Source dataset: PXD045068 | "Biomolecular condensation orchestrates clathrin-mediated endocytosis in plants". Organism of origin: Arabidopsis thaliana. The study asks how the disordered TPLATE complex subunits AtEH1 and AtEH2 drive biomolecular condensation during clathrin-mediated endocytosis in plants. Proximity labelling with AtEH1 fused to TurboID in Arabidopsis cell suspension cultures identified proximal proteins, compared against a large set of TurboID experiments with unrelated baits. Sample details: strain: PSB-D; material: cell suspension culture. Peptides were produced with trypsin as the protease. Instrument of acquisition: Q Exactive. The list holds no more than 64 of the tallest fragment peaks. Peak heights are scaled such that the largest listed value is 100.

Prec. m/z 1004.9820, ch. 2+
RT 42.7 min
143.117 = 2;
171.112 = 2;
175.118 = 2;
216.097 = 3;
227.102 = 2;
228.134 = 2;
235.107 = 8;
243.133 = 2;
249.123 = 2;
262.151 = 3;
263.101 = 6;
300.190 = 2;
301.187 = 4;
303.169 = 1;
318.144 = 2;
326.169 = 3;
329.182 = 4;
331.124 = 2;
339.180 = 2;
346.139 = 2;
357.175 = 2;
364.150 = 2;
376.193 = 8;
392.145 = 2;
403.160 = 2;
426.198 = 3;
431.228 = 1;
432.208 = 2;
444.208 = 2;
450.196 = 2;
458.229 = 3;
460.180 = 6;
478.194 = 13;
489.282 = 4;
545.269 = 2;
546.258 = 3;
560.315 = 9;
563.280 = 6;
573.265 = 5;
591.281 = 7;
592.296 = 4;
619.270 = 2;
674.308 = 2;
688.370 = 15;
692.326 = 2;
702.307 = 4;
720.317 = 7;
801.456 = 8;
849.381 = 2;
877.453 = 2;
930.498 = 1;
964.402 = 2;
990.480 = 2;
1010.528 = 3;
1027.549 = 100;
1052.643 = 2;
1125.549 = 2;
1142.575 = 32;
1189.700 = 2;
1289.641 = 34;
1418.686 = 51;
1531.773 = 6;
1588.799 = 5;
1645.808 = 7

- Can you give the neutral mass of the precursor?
  2007.949 Da, found by subtracting 1.00728 from the m/z and multiplying the difference by 2.

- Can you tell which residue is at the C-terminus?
  R, that is, arginine.

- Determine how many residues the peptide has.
  The peptide has 18 residues.

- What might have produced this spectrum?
  DFTGGIEFDPEIQALNSR
Estimated probability: 0.99

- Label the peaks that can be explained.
  143.117,internal GI-CO
171.112,internal GI
175.118,y1
216.097,internal TGG
227.102,internal PE
228.134,internal LN
235.107,a2
243.133,internal IE
249.123,internal FT
262.151,y2
263.101,b2
329.182,internal TGGI
346.139,b3-H2O
357.175,internal GGIE
364.150,b3
376.193,y3
392.145,internal EFD
403.160,b4-H2O
450.196,a5
460.180,b5-H2O
478.194,b5
489.282,y4
560.315,y5
563.280,y10-NH3^2
573.265,b6-H2O
591.281,b6
688.370,y6
692.326,a7
702.307,b7-H2O
720.317,b7
801.456,y7
849.381,b8-H2O
930.498,y8
964.402,b9-H2O
1010.528,y9-NH3
1027.549,y9
1125.549,y10-NH3
1142.575,y10
1289.641,y11
1418.686,y12
1531.773,y13
1588.799,y14
1645.808,y15

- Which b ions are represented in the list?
  b2, b3, b5, b6 and b7.

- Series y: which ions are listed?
  y1, y2, y3, y4, y5, y6, y7, y8, y9, y10, y11, y12, y13, y14 and y15.

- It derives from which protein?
  Splicing factor-like protein 1 (SF1, Q9LU44), residues 147 to 164; the same sequence is also encoded elsewhere (other genes: 2).

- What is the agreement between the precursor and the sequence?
  Error -2.2 ppm vs. calculated m/z 1004.9842.